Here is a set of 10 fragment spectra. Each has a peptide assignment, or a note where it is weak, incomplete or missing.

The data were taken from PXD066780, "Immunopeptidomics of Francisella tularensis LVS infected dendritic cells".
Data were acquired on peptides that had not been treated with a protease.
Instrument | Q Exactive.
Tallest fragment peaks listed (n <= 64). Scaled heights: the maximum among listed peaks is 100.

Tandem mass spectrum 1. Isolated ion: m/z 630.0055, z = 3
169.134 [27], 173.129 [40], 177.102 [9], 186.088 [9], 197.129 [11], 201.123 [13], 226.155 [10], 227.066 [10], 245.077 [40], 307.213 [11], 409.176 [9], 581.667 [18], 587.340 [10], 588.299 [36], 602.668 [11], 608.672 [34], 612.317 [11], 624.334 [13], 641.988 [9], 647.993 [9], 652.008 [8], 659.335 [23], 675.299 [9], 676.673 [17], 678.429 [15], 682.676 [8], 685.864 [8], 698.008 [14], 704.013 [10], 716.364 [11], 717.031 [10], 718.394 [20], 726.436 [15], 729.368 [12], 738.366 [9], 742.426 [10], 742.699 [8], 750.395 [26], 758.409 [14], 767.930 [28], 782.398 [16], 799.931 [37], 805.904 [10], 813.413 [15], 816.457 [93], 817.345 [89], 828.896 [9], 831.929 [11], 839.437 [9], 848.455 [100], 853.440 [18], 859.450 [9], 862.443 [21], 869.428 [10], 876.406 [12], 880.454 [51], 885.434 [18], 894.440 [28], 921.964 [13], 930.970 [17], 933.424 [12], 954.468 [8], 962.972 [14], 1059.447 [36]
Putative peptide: no reliable match

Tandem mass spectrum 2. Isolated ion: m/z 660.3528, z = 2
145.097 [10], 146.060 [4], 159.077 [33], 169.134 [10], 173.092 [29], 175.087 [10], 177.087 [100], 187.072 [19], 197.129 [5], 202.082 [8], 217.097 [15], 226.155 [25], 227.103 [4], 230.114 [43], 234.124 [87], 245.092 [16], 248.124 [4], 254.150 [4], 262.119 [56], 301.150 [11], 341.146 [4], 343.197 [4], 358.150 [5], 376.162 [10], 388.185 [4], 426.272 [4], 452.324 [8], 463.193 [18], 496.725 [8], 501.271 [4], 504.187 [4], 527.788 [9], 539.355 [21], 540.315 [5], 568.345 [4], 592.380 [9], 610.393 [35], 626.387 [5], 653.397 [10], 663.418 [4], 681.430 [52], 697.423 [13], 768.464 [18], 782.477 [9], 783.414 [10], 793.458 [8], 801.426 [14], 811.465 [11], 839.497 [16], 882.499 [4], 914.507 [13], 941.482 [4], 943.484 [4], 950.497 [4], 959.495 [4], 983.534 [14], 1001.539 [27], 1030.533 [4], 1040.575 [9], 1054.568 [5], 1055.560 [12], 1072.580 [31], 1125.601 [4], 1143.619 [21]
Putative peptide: none found

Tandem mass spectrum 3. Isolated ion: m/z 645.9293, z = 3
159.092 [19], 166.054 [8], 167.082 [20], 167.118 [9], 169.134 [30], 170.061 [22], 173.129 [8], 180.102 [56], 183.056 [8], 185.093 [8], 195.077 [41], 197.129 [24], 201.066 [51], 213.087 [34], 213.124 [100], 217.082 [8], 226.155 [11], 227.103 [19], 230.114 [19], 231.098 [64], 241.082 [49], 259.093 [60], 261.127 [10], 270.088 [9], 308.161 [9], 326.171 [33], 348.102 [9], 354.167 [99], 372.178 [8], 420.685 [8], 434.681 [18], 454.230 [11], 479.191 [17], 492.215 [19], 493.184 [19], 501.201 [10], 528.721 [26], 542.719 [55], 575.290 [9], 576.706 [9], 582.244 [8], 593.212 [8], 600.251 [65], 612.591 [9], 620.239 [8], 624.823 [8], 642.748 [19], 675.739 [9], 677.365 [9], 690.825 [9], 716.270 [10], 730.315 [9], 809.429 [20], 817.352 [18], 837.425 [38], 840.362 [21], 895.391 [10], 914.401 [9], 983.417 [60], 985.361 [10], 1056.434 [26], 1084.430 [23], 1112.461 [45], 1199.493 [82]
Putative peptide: no peptide assigned

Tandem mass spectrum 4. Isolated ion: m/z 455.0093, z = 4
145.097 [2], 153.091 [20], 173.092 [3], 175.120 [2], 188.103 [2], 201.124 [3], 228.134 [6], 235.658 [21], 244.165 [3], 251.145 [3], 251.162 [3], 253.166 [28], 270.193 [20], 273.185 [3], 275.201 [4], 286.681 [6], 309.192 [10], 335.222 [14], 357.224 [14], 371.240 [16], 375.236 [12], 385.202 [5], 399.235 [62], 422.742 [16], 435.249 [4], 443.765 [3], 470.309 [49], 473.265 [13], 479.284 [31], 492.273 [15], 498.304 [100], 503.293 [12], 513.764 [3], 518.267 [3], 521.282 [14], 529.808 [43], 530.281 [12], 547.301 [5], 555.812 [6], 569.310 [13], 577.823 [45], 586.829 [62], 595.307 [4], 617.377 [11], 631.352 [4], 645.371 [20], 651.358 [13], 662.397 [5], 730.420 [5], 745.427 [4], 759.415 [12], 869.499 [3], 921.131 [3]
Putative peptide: no reliable match

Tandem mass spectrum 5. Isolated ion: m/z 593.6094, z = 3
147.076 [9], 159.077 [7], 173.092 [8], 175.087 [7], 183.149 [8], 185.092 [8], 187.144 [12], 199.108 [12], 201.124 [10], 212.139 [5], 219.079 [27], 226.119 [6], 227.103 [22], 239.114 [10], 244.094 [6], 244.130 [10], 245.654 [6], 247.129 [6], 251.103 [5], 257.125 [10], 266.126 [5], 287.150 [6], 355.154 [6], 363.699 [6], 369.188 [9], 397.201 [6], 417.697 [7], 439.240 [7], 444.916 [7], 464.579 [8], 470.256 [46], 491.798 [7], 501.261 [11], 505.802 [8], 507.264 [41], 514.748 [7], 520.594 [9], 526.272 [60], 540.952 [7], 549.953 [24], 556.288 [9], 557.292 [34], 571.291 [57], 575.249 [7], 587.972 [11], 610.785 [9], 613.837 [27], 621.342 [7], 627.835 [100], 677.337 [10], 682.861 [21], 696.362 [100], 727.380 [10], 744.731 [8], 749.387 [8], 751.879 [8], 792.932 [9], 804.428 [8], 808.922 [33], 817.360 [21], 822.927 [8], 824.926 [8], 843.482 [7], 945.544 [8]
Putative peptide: not identified

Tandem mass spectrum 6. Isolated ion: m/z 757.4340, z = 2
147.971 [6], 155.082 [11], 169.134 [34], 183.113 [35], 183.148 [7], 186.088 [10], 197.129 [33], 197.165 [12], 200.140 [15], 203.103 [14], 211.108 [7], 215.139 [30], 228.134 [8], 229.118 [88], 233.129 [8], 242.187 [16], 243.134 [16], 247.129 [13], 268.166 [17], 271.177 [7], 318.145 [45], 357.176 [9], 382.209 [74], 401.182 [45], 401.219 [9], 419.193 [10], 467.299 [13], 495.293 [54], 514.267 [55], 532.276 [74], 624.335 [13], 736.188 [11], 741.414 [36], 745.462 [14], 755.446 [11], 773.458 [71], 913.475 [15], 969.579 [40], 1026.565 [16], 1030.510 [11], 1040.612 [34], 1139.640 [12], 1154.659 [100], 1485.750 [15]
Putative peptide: no reliable match

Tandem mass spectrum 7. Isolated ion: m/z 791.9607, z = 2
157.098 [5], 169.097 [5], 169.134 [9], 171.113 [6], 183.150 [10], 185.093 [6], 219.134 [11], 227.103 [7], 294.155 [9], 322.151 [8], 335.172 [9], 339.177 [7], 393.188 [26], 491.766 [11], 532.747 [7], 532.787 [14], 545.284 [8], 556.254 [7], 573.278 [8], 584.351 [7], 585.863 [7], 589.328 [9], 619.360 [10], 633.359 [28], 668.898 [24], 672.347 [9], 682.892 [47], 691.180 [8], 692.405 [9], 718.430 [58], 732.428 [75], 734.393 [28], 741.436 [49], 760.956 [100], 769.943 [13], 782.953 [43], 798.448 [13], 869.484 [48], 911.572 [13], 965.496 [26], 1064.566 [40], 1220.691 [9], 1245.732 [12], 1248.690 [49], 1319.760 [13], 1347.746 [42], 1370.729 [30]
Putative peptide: unidentified

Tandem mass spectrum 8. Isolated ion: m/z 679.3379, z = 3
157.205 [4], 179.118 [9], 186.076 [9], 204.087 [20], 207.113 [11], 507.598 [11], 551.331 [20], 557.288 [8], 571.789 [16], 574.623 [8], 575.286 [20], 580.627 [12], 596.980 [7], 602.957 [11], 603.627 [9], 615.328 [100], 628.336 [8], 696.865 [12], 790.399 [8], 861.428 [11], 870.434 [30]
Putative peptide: not identified

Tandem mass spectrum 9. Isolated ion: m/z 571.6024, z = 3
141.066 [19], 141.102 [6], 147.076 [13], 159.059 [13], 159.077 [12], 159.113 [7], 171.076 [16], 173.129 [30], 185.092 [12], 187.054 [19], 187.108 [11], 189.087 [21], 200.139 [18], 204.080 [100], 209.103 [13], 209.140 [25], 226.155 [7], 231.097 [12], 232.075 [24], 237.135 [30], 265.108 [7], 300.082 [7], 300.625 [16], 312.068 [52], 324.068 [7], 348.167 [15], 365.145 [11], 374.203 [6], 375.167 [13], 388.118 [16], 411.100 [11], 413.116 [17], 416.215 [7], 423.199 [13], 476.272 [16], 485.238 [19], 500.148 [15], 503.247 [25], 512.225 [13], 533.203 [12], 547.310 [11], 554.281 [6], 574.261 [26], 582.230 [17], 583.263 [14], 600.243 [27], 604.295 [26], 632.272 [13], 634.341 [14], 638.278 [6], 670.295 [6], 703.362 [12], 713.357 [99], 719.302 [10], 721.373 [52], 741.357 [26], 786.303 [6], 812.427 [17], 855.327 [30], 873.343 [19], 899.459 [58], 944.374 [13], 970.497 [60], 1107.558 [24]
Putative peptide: unidentified

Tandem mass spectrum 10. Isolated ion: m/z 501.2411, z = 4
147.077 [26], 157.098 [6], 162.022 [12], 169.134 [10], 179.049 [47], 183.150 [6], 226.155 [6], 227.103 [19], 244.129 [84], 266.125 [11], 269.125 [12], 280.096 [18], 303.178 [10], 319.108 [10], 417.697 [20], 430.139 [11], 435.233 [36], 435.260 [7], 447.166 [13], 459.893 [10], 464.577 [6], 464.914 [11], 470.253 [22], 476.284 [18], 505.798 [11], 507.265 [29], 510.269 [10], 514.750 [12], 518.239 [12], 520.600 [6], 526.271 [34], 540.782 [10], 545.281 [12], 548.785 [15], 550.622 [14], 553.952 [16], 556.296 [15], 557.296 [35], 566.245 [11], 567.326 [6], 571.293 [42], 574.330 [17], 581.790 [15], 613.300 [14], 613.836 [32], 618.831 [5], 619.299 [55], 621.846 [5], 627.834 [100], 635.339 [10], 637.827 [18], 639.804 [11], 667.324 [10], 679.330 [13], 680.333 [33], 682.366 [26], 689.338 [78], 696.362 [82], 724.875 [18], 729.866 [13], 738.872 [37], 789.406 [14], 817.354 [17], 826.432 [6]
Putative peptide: unidentified